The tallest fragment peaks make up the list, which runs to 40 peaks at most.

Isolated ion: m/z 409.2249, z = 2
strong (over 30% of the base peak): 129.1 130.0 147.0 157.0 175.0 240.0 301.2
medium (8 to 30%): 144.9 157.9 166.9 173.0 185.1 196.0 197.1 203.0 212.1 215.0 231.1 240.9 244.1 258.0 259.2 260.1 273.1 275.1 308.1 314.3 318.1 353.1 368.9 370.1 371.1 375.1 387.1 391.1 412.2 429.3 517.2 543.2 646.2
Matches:
- ENGELKK (tentative, 45%)
- NEGKELK (speculative, 35%)
The fragments do not clearly separate these candidates.
Neutral mass: 816.435 Da
What each peak is (best match): y1-H2O 129.1, y1 147.0, b2 244.1, a3 273.1, y2 275.1, b3 301.2, b4-H2O 412.2, y4 517.2, b5 543.2

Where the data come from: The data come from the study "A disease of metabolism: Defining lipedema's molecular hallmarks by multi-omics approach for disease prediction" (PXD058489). In terms of species, the sample is from Homo sapiens. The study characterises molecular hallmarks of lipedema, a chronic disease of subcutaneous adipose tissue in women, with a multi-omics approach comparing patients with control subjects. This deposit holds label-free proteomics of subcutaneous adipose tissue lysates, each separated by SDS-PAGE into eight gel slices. Recorded for this sample: run type: fraction series; material: subcutaneous adipose tissue; fraction: gel slice 1. The digesting enzyme was trypsin. Data acquired on Orbitrap Fusion Lumos. Fragments were measured at unit resolution, so match them within 0.5 m/z.